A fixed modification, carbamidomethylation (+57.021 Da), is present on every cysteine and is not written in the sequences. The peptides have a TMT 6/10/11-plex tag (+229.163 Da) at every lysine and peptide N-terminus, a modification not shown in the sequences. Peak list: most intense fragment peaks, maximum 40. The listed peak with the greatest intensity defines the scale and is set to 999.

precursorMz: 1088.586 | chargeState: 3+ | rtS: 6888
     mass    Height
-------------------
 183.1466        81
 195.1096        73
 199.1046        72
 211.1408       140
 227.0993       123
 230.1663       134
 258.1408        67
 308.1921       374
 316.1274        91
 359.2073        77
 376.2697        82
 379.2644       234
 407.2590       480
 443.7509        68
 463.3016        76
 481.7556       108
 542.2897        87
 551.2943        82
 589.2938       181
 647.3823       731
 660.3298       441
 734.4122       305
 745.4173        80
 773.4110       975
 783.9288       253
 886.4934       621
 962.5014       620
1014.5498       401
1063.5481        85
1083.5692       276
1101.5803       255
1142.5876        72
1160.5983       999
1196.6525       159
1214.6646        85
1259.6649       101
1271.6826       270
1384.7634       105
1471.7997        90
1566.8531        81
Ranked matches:
* ETEALLQSIGISPEPPLVPTPMSPSSK, probability 0.99
Modified residues: only the fixed ones
Calculated monoisotopic mass: 3262.7776 Da
Share of listed intensity explained: 95%
Backbone bonds with an ion: 20 of 26
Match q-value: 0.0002
Organism: Mus musculus
Neutral mass: 3262.736 Da
Stretches of unproven order: T2-E3, P13-E14, P15-L17, P21-M22, P24-S25
Peaks accounted for:
int PL-CO 183.1466
int PP 195.1096
int PT 199.1046
int PL 211.1408
int PE 227.0993
tag ion 230.1663
int SIG 258.1408
int PPL 308.1921
int PMS 316.1274
b_1 359.2073
y_1 376.2697
int PPLV 407.2590
y_2 463.3016
y_7++ 481.7556
b_3 589.2938
y_4 647.3823
b_4 660.3298
y_5 734.4122
a_5 745.4173
b_5 773.4110
y_13++ 783.9288
b_6 886.4934
y_7 962.5014
b_7 1014.5498
y_8 1063.5481
b_8-H2O 1083.5692
b_8 1101.5803
y_9-H2O 1142.5876
y_9 1160.5983
b_9-H2O 1196.6525
b_9 1214.6646
y_10 1259.6649
b_10 1271.6826
b_11 1384.7634
b_12 1471.7997
y_13 1566.8531

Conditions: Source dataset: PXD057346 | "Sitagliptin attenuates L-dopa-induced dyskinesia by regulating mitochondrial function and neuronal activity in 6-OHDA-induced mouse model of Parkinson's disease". The specimen is from Mus musculus. The sample: run type: fraction series; material: striatum; mixed conditions: vehicle + L-dopa and sitagliptin + L-dopa; fraction: fraction 09. Proteolysis was carried out with trypsin. Measured on Orbitrap Exploris 240 (HCD).